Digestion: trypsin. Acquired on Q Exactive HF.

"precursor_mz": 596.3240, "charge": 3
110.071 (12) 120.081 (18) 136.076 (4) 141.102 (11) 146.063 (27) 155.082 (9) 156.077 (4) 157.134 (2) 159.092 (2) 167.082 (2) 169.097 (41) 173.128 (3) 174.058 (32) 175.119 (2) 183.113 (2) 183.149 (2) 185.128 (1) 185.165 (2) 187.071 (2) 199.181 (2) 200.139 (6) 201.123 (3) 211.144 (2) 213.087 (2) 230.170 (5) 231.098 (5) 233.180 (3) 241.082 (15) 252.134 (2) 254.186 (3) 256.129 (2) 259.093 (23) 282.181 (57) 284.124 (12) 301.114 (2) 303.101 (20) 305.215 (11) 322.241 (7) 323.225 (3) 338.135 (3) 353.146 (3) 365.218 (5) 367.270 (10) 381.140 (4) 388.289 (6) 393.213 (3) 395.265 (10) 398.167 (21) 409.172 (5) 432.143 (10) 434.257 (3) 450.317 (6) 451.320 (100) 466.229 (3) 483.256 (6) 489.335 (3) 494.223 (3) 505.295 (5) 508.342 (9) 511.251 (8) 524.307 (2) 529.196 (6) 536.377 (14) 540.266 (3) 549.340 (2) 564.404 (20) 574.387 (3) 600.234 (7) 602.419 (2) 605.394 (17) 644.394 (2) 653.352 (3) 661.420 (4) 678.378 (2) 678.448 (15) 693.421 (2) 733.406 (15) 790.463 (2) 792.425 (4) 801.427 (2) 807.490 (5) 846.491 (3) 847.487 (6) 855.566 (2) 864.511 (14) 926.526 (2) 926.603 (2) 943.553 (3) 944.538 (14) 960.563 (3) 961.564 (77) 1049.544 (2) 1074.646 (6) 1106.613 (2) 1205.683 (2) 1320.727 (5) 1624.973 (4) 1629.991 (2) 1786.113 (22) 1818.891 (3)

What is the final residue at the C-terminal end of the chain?
K, that is, lysine.

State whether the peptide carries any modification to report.
Yes, it is modified: acetylation on the N-terminus and a TMTpro tag on K13.

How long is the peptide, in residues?
The peptide has 13 residues.

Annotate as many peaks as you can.
mz,ion
141.102,PA-28 internal
146.063,a1
155.082,PG internal
157.134,AL-28 internal
169.097,PA internal
174.058,b1
183.149,LP-28 internal
185.128,AL internal
187.071,GE internal
211.144,LP internal
231.098,EE-28 internal
241.082,EE-18 internal
259.093,EE internal
282.181,PAL internal
284.124,PGE internal
301.114,GEN internal
303.101,b2
305.215,intact tag
395.265,PALL internal
398.167,PGEN internal
432.143,b3
451.320,y1
511.251,PGENI internal
529.196,b4
549.340,PALLPG internal
564.404,y2
600.234,b5
661.420,y3-17
678.448,y3
790.463,y4-17
807.490,y4
847.487,y5-17
864.511,y5
943.553,y6-18
944.538,y6-17
961.564,y6
1074.646,y7

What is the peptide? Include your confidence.
1. (ac)-MEEPALLPGENIK(tmtpro) (confidence 0.99)

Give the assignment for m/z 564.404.
Ion y2 is the peak at m/z 564.404: the last 2 residues (IK), charge 1+.

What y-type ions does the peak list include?
y1, y2, y3, y4, y5, y6 and y7.

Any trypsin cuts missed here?
Missed sites: 0.